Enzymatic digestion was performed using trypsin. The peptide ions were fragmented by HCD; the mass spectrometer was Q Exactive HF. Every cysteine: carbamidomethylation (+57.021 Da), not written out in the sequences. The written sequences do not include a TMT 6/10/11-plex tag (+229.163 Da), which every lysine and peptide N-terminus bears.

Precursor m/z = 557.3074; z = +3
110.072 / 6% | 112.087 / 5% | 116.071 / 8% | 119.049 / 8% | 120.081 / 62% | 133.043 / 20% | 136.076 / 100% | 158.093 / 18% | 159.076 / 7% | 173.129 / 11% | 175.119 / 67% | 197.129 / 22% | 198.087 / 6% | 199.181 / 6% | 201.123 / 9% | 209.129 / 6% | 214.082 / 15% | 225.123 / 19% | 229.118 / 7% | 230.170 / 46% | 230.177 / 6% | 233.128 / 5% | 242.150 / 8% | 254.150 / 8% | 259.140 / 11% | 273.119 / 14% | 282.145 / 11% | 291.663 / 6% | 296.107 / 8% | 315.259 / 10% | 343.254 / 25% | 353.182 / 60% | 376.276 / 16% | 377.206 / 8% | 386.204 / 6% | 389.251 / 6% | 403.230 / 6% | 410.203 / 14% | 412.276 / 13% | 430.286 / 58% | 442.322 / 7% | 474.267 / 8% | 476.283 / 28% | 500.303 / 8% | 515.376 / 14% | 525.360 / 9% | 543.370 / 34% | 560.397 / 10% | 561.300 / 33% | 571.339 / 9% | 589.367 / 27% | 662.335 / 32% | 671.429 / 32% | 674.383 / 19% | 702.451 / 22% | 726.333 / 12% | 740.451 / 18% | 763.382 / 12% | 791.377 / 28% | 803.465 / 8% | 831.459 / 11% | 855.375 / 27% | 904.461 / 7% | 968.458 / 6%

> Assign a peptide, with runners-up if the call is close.
M(ox)FSDEILLSLTR
Estimated probability: 0.99

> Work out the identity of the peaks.
112.087 immonium R-NH3, 120.081 immonium F, 158.093 y1-NH3, 175.119 y1, 230.170 cleaved tag, 259.140 y2-NH3, 377.206 b1, 389.251 y3, 476.283 y4, 589.367 y5, 662.335 b4-CH4SO, 702.451 y6, 726.333 b4, 791.377 b5-CH4SO, 855.375 b5, 904.461 b6-CH4SO, 968.458 b6

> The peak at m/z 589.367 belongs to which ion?
Ion y5 is the peak at m/z 589.367: the last 5 residues (LSLTR), charge 1+.

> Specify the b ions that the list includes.
b1, b4, b5 and b6.

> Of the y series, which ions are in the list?
y1, y3, y4, y5 and y6.

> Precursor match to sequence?
By calculation the m/z is 557.3059, which means an error of +2.6 ppm.